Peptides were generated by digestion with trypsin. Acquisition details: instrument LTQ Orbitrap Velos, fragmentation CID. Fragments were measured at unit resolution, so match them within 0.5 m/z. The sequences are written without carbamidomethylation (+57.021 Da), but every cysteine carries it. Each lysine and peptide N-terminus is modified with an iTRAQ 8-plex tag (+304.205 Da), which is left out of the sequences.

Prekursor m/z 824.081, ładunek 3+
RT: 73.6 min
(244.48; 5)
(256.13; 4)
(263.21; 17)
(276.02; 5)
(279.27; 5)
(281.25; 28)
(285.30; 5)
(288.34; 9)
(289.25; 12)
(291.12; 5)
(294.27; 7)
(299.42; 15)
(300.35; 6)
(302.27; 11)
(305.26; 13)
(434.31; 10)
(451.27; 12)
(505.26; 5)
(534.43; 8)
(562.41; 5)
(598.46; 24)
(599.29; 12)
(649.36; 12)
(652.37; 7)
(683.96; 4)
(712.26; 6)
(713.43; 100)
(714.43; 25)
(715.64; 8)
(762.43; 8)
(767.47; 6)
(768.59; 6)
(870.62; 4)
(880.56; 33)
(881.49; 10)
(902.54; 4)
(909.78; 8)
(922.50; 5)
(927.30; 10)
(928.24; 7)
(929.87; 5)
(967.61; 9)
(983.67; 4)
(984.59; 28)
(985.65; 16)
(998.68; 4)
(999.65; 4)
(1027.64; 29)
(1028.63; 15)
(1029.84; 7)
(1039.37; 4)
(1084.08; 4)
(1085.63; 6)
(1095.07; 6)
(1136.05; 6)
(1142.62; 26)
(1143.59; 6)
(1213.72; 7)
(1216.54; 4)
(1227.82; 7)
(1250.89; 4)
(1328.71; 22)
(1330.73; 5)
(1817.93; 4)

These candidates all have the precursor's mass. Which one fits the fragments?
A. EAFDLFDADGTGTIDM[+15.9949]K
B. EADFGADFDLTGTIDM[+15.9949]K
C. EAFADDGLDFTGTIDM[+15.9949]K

Candidate A, EAFDLFDADGTGTIDM[+15.9949]K. For the b and y ions, the match counts are 18 for A, 11 for B and 12 for C.

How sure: high
Peak assignments: [(713.43, "y3"), (880.56, "b5"), (1027.64, "b6"), (984.59, "y6"), (1142.62, "b7 or y8"), (714.43, "y3 isotope"), (598.46, "y2"), (1328.71, "y10 or b9"), (985.65, "y6 isotope"), (1028.63, "b6 isotope"), (451.27, "y1"), (599.29, "y2 isotope"), (434.31, "b1"), (881.49, "b5 isotope"), (967.61, "y6-NH3"), (909.78, "y14++"), (1213.72, "b8"), (652.37, "b3"), (767.47, "b4"), (1085.63, "y7"), (505.26, "b2"), (983.67, "y15++"), (999.65, "a6"), (870.62, "b14-H2O++")]